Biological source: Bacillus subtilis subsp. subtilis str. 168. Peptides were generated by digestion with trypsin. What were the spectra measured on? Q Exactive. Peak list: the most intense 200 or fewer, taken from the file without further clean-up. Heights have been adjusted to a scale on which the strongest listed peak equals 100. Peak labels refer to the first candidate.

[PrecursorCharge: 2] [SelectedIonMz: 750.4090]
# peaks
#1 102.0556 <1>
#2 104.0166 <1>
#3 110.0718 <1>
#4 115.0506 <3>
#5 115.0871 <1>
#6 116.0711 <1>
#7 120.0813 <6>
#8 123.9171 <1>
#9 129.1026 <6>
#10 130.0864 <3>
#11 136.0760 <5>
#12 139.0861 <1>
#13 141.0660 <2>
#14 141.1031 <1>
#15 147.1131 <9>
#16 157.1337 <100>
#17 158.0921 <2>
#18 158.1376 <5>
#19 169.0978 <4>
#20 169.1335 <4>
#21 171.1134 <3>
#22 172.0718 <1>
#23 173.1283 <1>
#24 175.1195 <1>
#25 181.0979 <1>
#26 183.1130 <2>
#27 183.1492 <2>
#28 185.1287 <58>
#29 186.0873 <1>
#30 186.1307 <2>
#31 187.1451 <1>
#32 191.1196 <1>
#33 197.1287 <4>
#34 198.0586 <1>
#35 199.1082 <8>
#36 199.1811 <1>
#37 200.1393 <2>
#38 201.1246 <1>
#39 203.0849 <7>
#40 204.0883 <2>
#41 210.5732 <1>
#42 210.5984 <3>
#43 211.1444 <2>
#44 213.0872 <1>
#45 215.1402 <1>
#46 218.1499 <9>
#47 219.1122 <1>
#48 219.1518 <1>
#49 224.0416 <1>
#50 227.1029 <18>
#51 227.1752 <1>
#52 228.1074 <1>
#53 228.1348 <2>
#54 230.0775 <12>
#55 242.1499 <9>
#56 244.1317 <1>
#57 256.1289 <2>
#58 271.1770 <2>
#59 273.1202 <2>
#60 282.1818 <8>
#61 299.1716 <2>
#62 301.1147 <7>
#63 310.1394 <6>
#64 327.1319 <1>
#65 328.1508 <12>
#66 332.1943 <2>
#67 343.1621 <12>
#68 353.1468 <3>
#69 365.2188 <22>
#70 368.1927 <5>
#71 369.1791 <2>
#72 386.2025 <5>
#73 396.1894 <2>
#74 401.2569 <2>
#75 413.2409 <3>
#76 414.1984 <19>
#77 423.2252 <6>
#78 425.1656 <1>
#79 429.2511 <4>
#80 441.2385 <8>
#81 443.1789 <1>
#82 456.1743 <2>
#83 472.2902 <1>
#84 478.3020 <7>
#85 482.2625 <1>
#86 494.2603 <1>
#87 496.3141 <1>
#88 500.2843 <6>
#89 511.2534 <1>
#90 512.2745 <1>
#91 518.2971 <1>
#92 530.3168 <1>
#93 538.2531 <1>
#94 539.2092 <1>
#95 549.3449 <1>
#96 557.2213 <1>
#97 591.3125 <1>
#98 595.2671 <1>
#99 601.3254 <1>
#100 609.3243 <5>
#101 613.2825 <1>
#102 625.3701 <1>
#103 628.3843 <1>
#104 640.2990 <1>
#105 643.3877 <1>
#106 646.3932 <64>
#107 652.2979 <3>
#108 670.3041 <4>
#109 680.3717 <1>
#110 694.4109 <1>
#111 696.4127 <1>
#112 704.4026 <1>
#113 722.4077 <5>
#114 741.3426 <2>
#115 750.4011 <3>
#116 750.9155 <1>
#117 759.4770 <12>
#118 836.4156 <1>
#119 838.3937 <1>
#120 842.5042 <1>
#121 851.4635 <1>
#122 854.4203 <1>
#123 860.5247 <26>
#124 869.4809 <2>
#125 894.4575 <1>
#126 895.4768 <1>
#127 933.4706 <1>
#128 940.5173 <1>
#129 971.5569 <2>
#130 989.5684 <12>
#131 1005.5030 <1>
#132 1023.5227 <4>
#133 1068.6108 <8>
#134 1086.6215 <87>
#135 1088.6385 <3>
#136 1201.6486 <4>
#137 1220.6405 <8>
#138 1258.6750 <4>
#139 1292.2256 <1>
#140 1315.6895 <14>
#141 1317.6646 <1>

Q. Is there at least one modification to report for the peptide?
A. No reportable modification.

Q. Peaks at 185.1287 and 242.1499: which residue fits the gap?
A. The match is glycine (G): gap 57.0212, residue mass 57.0215.

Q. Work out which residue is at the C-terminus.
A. Lysine, written K.

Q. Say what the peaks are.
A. y_1 +K at 147.1131, y_2 +A at 218.1499, y_3 +F at 365.2188, y_4 +I at 478.3020, y_5 +A at 549.3449, y_6 +P at 646.3932, y_7 +L at 759.4770, y_8 +T at 860.5247, y_9 +E at 989.5684, y_10 +P at 1086.6215, y_11 +D at 1201.6486, y_11^2+ at 601.3254, y_12 +G at 1258.6750, y_13 +G at 1315.6895, b_2 +AL at 185.1287, b_3 +G at 242.1499, b_4 +G at 299.1716, b_5 +D at 414.1984, b_6 +P at 511.2534, b_7 +E at 640.2990, b_8 +T at 741.3426, b_9 +L at 854.4203, y_1-H2O at 129.1026, y_1-NH3 at 130.0864, y_2-H2O at 200.1393, y_2-NH3 at 201.1246, y_9-H2O at 971.5569, y_10-H2O at 1068.6108, b_5-H2O at 396.1894, b_9-H2O at 836.4156, b_10-H2O at 933.4706, a_2 at 157.1337, a_4 at 271.1770, a_5 at 386.2025, GG internal at 115.0506, PA-CO internal at 141.1031, PA internal at 169.0978, LG internal at 171.1134, LP-CO internal at 183.1492, TL-CO internal at 187.1451, FA-CO internal at 191.1196, TL-H2O internal at 197.1287, PE-CO internal at 199.1082, LP internal at 211.1444, DP internal at 213.0872, TL internal at 215.1402, FA internal at 219.1122, PE internal at 227.1029, LGG internal at 228.1348, GGD internal at 230.0775, LPA internal at 282.1818, PET-H2O internal at 310.1394, GGDP internal at 327.1319, PET internal at 328.1508, AIF internal at 332.1943, LGGD internal at 343.1621, PAIF internal at 429.2511, PETL internal at 441.2385, DPET internal at 443.1789, PAIFA internal at 500.2843, PETLPA internal at 609.3243, immonium E at 102.0556, immonium F at 120.0813, a_2 13C at 158.1376, b_2 13C at 186.1307, y_2 13C at 219.1518, PE internal 13C at 228.1074

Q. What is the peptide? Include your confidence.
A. ALGGDPETLPAIFAK
Estimated confidence: 0.99
Other possibilities: n/a

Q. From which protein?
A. Uncharacterized protein YxjH (yxjH, P42319), residues 216 to 230.

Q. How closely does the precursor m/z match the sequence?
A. Computed m/z 750.4088, giving +0.2 ppm error.

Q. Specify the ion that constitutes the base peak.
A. That's a_2 at m/z 157.1337, in other words the first 2 residues (AL), charge 1+, minus CO.

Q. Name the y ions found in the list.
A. y1, y2, y3, y4, y5, y6, y7, y8, y9, y10, y11, y12 and y13.